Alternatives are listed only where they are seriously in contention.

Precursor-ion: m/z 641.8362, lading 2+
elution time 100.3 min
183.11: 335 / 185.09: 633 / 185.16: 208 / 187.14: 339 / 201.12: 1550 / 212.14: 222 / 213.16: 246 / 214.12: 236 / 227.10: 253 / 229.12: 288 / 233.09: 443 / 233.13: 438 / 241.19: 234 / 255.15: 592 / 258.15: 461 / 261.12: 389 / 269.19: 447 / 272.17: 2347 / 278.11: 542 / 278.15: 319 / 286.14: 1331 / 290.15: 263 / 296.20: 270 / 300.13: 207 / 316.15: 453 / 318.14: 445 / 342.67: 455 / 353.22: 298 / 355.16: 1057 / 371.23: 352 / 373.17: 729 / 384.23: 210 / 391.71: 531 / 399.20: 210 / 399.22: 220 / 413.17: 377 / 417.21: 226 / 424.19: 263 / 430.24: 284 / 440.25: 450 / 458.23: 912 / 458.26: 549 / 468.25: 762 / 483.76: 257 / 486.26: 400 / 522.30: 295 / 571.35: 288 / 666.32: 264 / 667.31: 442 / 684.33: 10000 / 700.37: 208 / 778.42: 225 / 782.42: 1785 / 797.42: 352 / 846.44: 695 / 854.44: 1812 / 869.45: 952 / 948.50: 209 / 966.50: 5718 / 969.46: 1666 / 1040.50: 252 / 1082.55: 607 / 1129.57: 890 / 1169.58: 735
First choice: ISLDGIPEGEPR (secure, 99%)
Formula: C55H91N15O20
Intensity explained: 56%
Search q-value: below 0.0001
Neutral mass: 1281.658 Da
Peak identities: b2-H2O (183.11); b2 (201.12); int PE (227.10); int LD (229.12); y2-NH3 (255.15); y2 (272.17); int LDG (286.14); b3-H2O (296.20); int SLD (316.15); y6 2+ (342.67); int SLDG (373.17); int LDGI (399.22); int PEGE (413.17); y4 (458.23); a5 (458.26); b5-H2O (468.25); b5 (486.26); y6-H2O (666.32); y6-NH3 (667.31); y6 (684.33); y7 (797.42); y8 (854.44); y9 (969.46); y10 (1082.55); y11 (1169.58)
Likely interfering peptide: GPYPSPYYLAR [z=2] - b3 (318.14); y4 (522.30); y6 (782.42); y7 (869.45); y8 (966.50); y9 (1129.57)

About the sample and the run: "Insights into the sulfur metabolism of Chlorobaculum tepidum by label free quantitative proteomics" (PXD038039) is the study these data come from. Material from Chlorobaculum tepidum TLS was analysed. Sample conditions: material: whole cell lysate; time: 40 hours post incubation. Proteins were subjected to digestion with trypsin. The fragments were produced by HCD.